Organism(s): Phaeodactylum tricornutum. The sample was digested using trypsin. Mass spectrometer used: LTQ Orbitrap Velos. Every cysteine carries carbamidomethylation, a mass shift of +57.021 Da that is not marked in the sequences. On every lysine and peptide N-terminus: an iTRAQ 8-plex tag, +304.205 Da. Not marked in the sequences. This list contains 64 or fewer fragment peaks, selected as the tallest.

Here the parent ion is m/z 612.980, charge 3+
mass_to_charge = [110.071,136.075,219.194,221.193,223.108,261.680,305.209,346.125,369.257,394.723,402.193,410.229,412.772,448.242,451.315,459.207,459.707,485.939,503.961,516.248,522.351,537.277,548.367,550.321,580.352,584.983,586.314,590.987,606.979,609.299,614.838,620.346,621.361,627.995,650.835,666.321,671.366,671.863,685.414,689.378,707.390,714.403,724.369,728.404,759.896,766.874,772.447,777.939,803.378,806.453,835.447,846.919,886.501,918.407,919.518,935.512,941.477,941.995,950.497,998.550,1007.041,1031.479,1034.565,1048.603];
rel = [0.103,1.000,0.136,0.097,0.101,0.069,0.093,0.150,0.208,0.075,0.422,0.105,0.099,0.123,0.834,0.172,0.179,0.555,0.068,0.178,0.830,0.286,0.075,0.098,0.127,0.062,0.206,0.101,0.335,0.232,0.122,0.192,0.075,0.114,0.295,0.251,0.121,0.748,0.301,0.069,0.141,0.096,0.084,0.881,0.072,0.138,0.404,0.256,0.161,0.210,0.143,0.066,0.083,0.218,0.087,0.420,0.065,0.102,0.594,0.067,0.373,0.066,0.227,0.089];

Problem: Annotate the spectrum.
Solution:
110.071	immonium H
402.193	y7^2
459.707	y8^2
516.248	y9^2
537.277	y5
586.314	b8^2
606.979	precursor-18^3
609.299	y11^2
620.346	b3
650.835	b9^2
666.321	y6
689.378	b4-18
707.390	b4
724.369	b10^2
759.896	b11^2
803.378	y7
806.453	b5
918.407	y8
1031.479	y9
1034.565	b7

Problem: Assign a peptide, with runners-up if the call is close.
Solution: SLDSVLDHQ[+0.9840]FASGR
Match confidence: 0.99
Competing matches: none found

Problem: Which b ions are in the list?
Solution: b3, b4, b5, b7, b8, b9, b10 and b11.